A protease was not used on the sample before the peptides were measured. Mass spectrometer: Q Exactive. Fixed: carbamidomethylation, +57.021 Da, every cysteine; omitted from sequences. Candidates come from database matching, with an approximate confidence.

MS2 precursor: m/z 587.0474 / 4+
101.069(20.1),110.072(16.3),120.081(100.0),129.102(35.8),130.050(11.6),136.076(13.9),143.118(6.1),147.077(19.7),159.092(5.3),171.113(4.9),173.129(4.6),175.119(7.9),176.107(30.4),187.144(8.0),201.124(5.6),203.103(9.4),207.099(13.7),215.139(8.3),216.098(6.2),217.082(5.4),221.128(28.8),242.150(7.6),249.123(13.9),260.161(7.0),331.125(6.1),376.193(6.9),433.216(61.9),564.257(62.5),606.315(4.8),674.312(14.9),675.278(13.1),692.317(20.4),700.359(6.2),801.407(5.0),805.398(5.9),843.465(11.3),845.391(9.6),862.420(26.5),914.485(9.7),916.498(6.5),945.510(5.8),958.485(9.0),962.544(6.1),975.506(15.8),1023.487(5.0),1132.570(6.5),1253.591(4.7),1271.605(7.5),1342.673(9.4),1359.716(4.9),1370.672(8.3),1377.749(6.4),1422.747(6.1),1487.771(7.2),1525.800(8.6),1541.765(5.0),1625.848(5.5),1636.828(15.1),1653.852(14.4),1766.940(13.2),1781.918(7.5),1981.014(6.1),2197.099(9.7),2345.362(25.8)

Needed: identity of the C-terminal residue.
That is arginine (R).

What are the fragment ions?
175.119	y1
376.193	y3
433.216	y4
564.257	y5
805.398	y7
862.420	y8
975.506	y9
606.315	y11(2+)
1525.800	y14
1766.940	y16
249.123	b2
692.317	b6
1271.605	b11
1370.672	b12
1653.852	b15
1781.918	b16
845.391	y8-NH3
958.485	y9-NH3
674.312	b6-H2O
1253.591	b11-H2O
1636.828	b15-NH3
221.128	a2
1342.673	a12
143.118	int IG-CO
171.113	int IG
216.098	int SQ
217.082	int TD
242.150	int QL
331.125	int DSQ
110.072	imm(H)
120.081	imm(F)

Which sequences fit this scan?
FTDSQLQEGKHVIGLQMGSNR (99%)